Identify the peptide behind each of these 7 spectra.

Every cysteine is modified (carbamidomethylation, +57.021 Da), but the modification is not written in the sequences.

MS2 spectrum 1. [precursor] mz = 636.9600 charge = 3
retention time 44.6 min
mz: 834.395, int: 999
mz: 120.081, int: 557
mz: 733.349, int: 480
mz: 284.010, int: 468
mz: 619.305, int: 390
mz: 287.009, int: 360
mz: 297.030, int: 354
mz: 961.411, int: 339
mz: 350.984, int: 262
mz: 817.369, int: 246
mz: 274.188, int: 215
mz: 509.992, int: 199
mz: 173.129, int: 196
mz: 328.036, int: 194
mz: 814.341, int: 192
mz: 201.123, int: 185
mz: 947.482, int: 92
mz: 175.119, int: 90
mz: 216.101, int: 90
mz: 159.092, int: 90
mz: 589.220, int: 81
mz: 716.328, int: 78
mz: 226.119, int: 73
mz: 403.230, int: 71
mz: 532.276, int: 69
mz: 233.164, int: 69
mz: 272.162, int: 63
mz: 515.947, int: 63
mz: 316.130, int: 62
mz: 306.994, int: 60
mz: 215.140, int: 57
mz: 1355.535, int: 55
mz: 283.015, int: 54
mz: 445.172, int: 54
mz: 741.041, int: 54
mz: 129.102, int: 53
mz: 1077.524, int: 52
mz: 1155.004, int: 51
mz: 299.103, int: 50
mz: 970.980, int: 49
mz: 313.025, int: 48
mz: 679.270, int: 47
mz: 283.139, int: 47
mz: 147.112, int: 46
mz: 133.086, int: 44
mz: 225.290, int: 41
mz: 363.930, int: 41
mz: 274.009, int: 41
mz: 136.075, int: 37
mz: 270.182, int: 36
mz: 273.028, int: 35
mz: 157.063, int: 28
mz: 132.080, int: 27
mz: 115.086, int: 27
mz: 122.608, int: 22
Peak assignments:
y1 +R 175.119
y2 +V 274.188
y3 +E 403.230
y4 +E 532.276
y5 +S 619.305
y6 +N 733.349
y7 +T 834.395
y8 +I 947.482
b2 +WE 316.130
b3 +E 445.172
b5 +SG 589.220
b7 +PQ 814.341
b8 +F 961.411
y6-NH3 716.328
y7-NH3 817.369
y9-NH3 1077.524
int. IT 215.140
int. PQ 226.119
int. GPQ 283.139
immonium F 120.081
immonium W 159.092
Call: WEESGPQFITNSEEVR via the M+1 peak
How sure: probable
Competing matches: WEESGPQ(+0.98)FITNSEEVR - outside chance
Mods: none
Chemical formula: C83H122N22O30
Theoretical neutral mass: 1906.8697 Da
Explained intensity: 56%
Cleavages seen: 12 of 15
Organism: Homo sapiens
Neutral mass: 1907.858 Da (M+1 peak)

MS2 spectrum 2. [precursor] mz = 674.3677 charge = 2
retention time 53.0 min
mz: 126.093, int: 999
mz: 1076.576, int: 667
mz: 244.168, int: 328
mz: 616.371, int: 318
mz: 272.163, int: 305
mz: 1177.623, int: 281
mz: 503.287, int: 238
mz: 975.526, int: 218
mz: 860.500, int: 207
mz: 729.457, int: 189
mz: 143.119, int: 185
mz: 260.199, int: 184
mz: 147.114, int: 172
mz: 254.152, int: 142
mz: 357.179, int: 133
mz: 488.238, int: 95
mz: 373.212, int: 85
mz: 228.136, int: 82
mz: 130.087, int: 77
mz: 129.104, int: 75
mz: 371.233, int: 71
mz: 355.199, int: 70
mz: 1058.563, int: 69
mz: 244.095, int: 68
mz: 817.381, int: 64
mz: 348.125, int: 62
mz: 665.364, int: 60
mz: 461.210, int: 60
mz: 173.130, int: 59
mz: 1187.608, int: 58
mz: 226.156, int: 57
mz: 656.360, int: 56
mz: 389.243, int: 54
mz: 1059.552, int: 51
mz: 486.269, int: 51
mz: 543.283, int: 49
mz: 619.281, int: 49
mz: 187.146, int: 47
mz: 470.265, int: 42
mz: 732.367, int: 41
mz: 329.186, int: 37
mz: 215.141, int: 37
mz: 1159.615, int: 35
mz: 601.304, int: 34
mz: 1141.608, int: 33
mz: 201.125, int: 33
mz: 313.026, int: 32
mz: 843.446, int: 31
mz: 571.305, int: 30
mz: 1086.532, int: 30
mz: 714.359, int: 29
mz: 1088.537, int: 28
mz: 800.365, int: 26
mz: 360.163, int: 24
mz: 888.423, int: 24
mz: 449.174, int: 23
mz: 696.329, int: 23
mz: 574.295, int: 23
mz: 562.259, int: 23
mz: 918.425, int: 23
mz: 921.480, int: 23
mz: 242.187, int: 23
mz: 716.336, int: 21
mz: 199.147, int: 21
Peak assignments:
y1 +K 147.114
y2 +I 260.199
y3 +E 389.243
y4 +N 503.287
y5 +L 616.371
y6 +I 729.457
y7 +M 860.500
y8 +D 975.526
y9 +T 1076.576
y10 +T 1177.623
b2 +(+42.01)-KT 272.163
b3 +T 373.212
b4 +D 488.238
b5 +M 619.281
b6 +I 732.367
b9 +LNE 1088.537
y1-H2O 129.104
y1-NH3 130.087
y2-H2O 242.187
y3-H2O 371.233
y9-H2O 1058.563
y9-NH3 1059.552
y10-H2O 1159.615
b2-H2O 254.152
b3-H2O 355.199
b6-H2O 714.359
a1 143.119
a2 244.168
precursor-H2O^2 665.364
int. LN 228.136
int. NE 244.095
int. TDM 348.125
int. LNE 357.179
int. DMI 360.163
int. TTDM 449.174
int. TDMI 461.210
int. ILNE 470.265
Call: (+42.01)-KTTDMILNEIK
How sure: secure
Mods: acetylation on the N-terminus
Chemical formula: C58H102N14O20S
Theoretical neutral mass: 1346.7116 Da
Error: +6.9 ppm
Explained intensity: 71%
Cleavages seen: 10 of 10
Organism: Homo sapiens
Neutral mass: 1346.721 Da

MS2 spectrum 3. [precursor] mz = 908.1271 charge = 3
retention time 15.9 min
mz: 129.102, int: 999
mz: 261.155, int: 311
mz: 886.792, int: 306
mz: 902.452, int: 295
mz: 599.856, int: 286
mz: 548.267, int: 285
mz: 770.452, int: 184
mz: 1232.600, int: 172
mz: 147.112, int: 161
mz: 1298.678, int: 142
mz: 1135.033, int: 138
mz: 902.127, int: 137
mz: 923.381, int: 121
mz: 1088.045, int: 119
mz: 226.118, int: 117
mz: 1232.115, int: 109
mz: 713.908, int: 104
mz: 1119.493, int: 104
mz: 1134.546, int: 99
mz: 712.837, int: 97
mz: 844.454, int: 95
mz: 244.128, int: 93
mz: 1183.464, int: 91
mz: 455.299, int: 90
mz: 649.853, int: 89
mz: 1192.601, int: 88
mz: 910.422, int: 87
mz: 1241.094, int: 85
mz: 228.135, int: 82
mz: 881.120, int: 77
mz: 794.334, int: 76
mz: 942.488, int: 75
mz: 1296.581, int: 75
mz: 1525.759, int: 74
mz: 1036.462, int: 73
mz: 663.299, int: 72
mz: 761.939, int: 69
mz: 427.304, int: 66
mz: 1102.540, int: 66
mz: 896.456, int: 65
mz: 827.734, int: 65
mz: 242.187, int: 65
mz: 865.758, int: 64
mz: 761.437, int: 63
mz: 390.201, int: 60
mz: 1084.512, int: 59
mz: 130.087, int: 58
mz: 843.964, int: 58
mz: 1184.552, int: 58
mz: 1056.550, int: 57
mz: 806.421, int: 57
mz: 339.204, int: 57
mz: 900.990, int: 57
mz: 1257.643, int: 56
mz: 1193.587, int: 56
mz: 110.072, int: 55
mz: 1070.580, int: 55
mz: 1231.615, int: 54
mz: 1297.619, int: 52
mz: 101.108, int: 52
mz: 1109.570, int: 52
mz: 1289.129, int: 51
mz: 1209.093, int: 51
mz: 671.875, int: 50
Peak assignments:
y1 +K 147.112
y2 +N 261.155
y3 +E 390.201
y5 +GT 548.267
y6 +D 663.299
y7 +M 794.334
y8 +E 923.381
y9 +I 1036.462
y11 +LM(+15.99) 1296.581
y12^2 +K 712.837
y19^2 1134.546
y21^2 +NV 1241.094
y21^3 827.734
y22^2 +L 1297.619
b2 +KL 242.187
b4 +NV 455.299
b8 942.488
b9 +K 1070.580
b11 +ID 1298.678
b11^2 649.853
b12^2 +K 713.908
b13^2 +L 770.452
b14^2 +M(+15.99) 843.964
b18^2 1088.045
b21^2 +GTE 1231.615
y1-H2O 129.102
y1-NH3 130.087
y2-NH3 244.128
y10-CH4SO 1119.493
y19-CH4SO^2 1102.540
y21-CH4SO^2 1209.093
y21-NH3^2 1232.600
y22-NH3^2 1289.129
b3-NH3 339.204
b13-H2O^2 761.437
b13-NH3^2 761.939
a1 101.108
a4 427.304
precursor-CH4SO^3 886.792
precursor-H2O^3 902.127
precursor-NH3^3 902.452
int. LN 228.135
b21^2 M+1 1232.115
Call: KLNVTEQEKIDKLM(+15.99)IEMDGTENK
How sure: secure
Mods: oxidation on M14
Chemical formula: C114H196N30O42S2
Theoretical neutral mass: 2721.3565 Da
Error: +1.1 ppm
Explained intensity: 76%
Cleavages seen: 16 of 22
Organism: Homo sapiens
Neutral mass: 2721.359 Da

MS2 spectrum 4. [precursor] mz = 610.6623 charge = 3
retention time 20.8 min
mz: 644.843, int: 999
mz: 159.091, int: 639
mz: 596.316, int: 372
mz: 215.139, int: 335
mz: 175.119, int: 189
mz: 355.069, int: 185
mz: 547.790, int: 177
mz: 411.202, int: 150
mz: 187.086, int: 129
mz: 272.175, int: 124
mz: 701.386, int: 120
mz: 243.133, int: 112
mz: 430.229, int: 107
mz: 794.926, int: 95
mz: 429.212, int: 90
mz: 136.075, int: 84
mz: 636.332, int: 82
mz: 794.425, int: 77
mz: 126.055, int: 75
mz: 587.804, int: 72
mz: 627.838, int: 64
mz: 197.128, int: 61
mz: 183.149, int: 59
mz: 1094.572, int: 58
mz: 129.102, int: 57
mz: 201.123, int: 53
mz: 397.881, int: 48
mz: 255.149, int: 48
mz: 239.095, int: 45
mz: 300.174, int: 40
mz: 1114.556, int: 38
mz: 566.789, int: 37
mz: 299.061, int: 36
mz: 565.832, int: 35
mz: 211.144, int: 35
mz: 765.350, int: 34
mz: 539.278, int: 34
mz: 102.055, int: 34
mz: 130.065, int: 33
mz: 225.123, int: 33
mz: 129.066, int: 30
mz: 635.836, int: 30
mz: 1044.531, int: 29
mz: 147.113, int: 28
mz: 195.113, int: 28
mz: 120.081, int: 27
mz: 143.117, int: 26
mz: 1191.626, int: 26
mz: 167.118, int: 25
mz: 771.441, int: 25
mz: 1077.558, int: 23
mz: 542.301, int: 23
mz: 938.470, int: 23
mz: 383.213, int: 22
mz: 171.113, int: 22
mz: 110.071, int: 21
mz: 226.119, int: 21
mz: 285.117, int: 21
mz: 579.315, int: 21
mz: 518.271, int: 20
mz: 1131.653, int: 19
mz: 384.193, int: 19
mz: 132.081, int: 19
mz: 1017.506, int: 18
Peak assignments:
y1 +R 175.119
y8 1094.572
y8^2 547.790
y9 +P 1191.626
y9^2 596.316
y10^2 +P 644.843
y11^2 +L 701.386
y12^2 +W 794.425
b2 +EI 243.133
b3 +W 429.212
b4 +L 542.301
y8-NH3^2 539.278
y9-NH3^2 587.804
y10-H2O^2 635.836
y10-NH3^2 636.332
b2-H2O 225.123
b3-H2O 411.202
a1 102.055
a2 215.139
int. PP-CO 167.118
int. LP-CO 183.149
int. PP 195.113
int. LP 211.144
int. PQ 226.119
immonium F 120.081
immonium Y 136.075
immonium W 159.091
y12^2 M+1 794.926
Call: EIWLPPPQFYEVRR
How sure: probable
Mods: none
Chemical formula: C88H128N22O21
Theoretical neutral mass: 1828.9624 Da
Error: +1.4 ppm
Explained intensity: 71%
Cleavages seen: 6 of 13
Organism: Homo sapiens
Neutral mass: 1828.965 Da

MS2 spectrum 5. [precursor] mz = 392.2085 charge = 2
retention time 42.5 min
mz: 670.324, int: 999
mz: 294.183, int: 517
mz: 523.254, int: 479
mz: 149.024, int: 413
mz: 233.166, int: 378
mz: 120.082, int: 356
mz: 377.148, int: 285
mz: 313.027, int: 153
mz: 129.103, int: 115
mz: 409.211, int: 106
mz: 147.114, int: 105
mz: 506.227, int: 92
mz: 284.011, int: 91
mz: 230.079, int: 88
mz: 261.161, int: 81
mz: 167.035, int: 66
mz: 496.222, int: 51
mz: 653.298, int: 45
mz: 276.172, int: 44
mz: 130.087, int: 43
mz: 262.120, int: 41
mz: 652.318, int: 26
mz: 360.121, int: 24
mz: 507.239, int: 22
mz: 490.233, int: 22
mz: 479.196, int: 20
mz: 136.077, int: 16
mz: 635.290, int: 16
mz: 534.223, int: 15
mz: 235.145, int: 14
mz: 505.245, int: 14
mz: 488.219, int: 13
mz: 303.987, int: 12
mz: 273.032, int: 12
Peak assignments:
y1 +K 147.114
y2 +F 294.183
y3 +D 409.211
y4 +N 523.254
y5 +F 670.324
b2 +IF 261.161
b4 +ND 490.233
y1-H2O 129.103
y1-NH3 130.087
y2-H2O 276.172
y4-H2O 505.245
y4-NH3 506.227
y5-H2O 652.318
y5-NH3 653.298
a2 233.166
int. ND 230.079
int. FN 262.120
int. FND 377.148
immonium F 120.082
Call: IFNDFK
How sure: secure
Mods: none
Chemical formula: C38H54N8O10
Theoretical neutral mass: 782.3963 Da
Error: +7.8 ppm
Explained intensity: 80%
Cleavages seen: 5 of 5
Organism: Homo sapiens
Neutral mass: 782.402 Da

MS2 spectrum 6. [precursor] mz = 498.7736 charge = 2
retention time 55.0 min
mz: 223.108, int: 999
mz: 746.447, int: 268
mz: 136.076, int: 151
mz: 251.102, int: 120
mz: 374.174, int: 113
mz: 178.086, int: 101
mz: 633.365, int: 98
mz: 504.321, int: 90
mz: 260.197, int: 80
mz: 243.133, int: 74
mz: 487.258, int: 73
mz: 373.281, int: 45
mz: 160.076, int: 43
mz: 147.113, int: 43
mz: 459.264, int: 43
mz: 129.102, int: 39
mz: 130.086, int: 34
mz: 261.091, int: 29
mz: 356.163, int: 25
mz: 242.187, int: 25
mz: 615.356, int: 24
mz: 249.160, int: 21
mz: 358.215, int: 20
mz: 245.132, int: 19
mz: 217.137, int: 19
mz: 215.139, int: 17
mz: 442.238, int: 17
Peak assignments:
y1 +K 147.113
y2 +L 260.197
y3 +L 373.281
y4 +M 504.321
y5 +Q(+0.98) 633.365
y6 +L 746.447
b2 +SY 251.102
y1-H2O 129.102
y1-NH3 130.086
y2-H2O 242.187
a2 223.108
int. LQ(+0.98)-CO 215.139
int. ML-CO 217.137
int. LQ(+0.98) 243.133
int. ML 245.132
int. Q(+0.98)M 261.091
int. MLL 358.215
int. LQ(+0.98)M 374.174
int. LQ(+0.98)ML 487.258
immonium Y 136.076
Call: SYLQ(+0.98)MLLK
How sure: secure
Mods: deamidation on Q4
Chemical formula: C46H77N9O13S
Theoretical neutral mass: 995.5362 Da
Error: -3.5 ppm
Explained intensity: 90%
Cleavages seen: 6 of 7
Organism: Homo sapiens
Neutral mass: 995.533 Da

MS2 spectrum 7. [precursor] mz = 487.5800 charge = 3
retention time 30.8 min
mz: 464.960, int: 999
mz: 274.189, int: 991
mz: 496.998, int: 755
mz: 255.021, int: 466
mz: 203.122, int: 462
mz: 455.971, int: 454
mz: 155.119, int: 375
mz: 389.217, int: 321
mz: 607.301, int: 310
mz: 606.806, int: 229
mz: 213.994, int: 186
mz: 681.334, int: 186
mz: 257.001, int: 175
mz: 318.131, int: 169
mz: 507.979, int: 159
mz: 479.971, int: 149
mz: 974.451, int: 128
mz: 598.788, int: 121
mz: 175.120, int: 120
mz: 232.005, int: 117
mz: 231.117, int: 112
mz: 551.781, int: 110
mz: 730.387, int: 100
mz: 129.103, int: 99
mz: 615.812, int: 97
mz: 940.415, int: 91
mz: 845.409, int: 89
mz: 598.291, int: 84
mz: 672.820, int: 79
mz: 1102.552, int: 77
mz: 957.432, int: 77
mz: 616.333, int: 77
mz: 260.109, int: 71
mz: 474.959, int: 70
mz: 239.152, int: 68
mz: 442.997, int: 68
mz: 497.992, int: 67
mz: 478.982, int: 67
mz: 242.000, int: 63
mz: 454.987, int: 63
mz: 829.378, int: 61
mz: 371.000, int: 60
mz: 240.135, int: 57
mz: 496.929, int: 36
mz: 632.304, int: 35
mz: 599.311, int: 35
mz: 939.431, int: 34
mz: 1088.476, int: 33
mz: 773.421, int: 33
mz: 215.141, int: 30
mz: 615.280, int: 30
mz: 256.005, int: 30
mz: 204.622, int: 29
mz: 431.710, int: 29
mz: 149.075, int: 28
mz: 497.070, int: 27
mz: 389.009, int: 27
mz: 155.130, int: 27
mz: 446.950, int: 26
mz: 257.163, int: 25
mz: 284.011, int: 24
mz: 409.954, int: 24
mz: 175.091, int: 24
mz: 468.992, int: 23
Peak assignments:
y1 +R 175.120
y2 +V 274.189
y3 +D 389.217
y6 +NQV 730.387
y7 +D 845.409
y8 +E 974.451
y9 +K 1102.552
y9^2 551.781
y10^2 +Q 615.812
y11^2 +M 681.334
b2 +VM 231.117
y2-NH3 257.163
y5-NH3 599.311
y8-NH3 957.432
y10-H2O^2 606.806
y10-NH3^2 607.301
y11-NH3^2 672.820
a2 203.122
Call: VMQKEDNQVDVR
How sure: secure
Mods: none
Chemical formula: C59H101N19O22S
Theoretical neutral mass: 1459.7089 Da
Error: +6.3 ppm
Explained intensity: 38%
Cleavages seen: 9 of 11
Organism: Homo sapiens
Neutral mass: 1459.718 Da

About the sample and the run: Source organism: Homo sapiens. Peptides were produced with trypsin as the protease. Fragmentation was done with HCD.